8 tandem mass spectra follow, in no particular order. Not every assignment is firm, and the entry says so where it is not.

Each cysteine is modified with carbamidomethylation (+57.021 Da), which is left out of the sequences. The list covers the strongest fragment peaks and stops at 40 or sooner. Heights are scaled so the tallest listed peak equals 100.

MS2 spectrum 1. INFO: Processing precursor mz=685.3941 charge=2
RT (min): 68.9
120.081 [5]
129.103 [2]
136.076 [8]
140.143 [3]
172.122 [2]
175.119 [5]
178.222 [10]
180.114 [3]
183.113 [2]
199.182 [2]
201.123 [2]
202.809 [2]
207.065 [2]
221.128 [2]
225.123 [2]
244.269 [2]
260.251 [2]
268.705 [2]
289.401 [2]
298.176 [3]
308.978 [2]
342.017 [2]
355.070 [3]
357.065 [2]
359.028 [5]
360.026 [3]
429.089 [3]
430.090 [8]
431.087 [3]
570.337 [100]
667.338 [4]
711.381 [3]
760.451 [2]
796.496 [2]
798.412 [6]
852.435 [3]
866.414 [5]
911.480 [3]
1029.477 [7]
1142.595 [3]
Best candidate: none found

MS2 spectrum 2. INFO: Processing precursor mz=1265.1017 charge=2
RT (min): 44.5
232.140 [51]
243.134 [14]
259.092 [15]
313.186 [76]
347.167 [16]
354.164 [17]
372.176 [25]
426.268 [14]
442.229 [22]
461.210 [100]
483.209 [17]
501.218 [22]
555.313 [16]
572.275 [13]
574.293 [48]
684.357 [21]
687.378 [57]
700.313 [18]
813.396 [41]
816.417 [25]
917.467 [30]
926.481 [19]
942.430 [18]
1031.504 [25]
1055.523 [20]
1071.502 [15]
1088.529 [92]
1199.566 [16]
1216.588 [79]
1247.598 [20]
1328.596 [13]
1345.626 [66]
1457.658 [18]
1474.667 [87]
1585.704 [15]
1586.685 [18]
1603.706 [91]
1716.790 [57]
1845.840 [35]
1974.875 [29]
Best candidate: none found

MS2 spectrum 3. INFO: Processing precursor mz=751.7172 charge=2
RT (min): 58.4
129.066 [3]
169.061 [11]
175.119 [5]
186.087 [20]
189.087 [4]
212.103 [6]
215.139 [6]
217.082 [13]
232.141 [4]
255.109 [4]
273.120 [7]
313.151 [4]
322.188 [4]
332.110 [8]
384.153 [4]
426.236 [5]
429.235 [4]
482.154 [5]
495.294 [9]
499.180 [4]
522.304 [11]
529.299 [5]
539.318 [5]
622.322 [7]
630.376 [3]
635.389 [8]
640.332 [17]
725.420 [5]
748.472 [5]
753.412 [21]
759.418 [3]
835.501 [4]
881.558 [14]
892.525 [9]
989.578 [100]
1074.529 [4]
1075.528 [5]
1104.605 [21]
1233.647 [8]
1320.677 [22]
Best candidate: not identified

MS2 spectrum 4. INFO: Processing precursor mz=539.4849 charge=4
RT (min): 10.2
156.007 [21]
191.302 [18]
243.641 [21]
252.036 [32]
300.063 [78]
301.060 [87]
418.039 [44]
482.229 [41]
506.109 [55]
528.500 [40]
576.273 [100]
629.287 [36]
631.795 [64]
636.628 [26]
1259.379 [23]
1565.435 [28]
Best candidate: no confident match

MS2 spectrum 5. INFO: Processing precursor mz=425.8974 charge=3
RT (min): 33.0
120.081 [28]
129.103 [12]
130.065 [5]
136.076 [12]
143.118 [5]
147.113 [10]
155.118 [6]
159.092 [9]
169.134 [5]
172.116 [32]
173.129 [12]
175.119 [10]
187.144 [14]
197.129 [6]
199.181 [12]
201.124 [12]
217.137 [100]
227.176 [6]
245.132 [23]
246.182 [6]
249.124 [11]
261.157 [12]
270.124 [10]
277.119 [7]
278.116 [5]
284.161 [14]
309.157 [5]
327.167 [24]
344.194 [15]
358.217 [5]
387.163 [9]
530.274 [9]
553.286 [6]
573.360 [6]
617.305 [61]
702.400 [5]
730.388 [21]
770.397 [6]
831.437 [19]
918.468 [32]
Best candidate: MLISKNMPWR (0.35)
Matched peaks: a2 = 217.137; y7 = 918.468; b2 = 245.132; y6 = 831.437; b6(2+) = 344.194; y1 = 175.119; immonium W = 159.092; b3 = 358.217

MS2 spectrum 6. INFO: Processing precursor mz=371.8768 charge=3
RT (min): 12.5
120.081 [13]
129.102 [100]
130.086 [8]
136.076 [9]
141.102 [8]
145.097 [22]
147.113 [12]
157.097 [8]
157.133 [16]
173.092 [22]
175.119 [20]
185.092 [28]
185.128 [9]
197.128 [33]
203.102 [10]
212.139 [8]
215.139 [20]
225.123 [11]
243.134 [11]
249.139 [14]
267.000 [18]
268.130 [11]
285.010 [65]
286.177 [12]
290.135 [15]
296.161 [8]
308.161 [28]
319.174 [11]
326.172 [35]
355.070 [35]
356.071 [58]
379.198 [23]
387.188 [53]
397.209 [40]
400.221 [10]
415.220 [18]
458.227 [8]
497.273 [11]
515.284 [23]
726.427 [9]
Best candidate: no confident match

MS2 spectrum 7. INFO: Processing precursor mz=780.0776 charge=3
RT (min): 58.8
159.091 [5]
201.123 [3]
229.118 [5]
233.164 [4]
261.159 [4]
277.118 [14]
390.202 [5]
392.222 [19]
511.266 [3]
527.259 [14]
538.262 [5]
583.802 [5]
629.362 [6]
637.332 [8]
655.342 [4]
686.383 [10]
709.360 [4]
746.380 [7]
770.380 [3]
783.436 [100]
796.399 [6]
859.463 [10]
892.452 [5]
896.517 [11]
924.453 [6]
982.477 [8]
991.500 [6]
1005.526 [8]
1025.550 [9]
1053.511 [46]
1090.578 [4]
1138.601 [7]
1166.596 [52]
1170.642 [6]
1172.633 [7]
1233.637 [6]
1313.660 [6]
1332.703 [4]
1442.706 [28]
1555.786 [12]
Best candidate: [Gln->pyro-Glu]-QVGSRPTSWALFELPGPSQAVK (0.99)
Taxon: Homo sapiens
Stretches of unproven order: Q1-R5, P6-T7, P17-K22
Matched peaks: y8 = 783.436; b11 = 1166.596; b10 = 1053.511; b13 = 1442.706; y8(2+) = 392.222; internal-FE = 277.118; b10(2+) = 527.259; b14 = 1555.786; y9 = 896.517; y7 = 686.383; b9 = 982.477; y11 = 1172.633; a11 = 1138.601; y6 = 629.362; b8 = 796.399; b12 = 1313.660; internal-PGPSQA = 538.262; internal-LFE = 390.202; immonium W = 159.091; b11(2+) = 583.802; internal-LF = 261.159; internal-LF-CO = 233.164; b7 = 709.360; b5 = 511.266

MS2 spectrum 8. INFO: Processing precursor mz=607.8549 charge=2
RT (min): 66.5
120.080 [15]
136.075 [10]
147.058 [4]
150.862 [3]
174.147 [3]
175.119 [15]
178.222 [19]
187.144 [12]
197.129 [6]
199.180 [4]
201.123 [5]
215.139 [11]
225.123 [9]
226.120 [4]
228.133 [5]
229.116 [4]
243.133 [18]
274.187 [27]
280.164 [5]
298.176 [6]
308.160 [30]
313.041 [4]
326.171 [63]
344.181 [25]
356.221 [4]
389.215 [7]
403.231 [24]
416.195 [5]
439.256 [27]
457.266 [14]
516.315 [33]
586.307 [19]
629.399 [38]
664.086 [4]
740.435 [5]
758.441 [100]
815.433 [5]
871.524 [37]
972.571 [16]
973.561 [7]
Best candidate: no confident match

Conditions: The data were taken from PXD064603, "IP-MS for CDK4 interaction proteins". The sample was prepared from Homo sapiens. The sample: strain: HEK-293T; material: cells; genotype: Flag empty vector; treatment: anti-Flag immunoprecipitation; time: 48 h after transfection; extract: Flag M2-agarose pull-down, SDS-PAGE. Protease: trypsin. The measurements used Orbitrap Fusion Lumos as the mass spectrometer and HCD for fragmentation.